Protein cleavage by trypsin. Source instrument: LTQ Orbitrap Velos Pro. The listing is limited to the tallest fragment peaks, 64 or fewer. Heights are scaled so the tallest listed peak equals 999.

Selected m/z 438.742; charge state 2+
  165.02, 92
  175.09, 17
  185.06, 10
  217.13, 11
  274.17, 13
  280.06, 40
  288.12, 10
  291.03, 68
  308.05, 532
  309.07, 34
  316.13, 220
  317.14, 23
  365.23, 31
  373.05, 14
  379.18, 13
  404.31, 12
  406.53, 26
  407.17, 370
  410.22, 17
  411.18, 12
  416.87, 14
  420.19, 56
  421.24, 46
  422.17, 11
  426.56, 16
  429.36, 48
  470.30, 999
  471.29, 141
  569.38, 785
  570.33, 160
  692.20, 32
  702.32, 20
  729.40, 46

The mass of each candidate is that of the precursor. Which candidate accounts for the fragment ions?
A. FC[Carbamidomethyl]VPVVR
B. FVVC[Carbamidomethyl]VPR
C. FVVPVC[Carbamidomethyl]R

The answer is A, FC[Carbamidomethyl]VPVVR.

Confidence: 95%
Peak identities: 470.30 -> y4; 569.38 -> y5; 407.17 -> b3; 729.40 -> y6; 379.18 -> a3